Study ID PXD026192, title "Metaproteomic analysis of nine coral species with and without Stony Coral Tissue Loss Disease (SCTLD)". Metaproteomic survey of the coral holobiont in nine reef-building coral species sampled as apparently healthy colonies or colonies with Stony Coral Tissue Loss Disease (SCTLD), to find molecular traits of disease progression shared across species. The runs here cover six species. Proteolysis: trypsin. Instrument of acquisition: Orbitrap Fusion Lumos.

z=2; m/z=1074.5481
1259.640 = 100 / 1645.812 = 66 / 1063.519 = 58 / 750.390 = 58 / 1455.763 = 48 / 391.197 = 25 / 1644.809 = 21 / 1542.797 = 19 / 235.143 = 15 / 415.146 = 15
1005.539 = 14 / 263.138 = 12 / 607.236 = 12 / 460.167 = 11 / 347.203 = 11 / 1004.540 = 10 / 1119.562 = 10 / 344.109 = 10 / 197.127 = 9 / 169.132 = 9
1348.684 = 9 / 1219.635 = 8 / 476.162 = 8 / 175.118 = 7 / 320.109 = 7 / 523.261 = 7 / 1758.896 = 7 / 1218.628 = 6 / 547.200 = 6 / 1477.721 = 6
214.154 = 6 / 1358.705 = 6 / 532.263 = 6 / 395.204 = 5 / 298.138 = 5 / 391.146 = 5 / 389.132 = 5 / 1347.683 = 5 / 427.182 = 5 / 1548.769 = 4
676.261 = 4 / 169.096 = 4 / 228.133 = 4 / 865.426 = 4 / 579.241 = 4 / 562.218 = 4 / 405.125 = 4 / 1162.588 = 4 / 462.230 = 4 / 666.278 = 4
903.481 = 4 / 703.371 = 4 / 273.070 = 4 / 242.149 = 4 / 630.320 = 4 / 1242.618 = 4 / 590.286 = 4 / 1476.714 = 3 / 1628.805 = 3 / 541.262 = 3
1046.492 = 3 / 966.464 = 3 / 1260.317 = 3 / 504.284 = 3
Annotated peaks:
y1 +R: 175.118
y3 +AT: 347.203
y4 +D: 462.230
y5 +Q: 590.286
y6 +L: 703.371
y8 +SL: 903.481
y9 +T: 1004.540
y10 +D: 1119.562
y11 +V: 1218.628
y12 +E: 1347.683
y13 +E: 1476.714
y15 +PA: 1644.809
b2 +YV: 263.138
b3 +Q: 391.197
b4 +L: 504.284
a2: 235.143
y11 13C: 1219.635
y13 13C: 1477.721
Assignment: YVQLPAEEVDTSLLQDATR
Est. probability: 99%
Modified residues: none
Elemental formula: C93H150N24O34
Calculated monoisotopic mass: 2147.0746 Da
Mass error: +3.3 ppm
Explained intensity: 21%
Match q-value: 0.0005
Residues whose order the peaks leave open: Y1-V2, P5-A6, S12-L13, A17-T18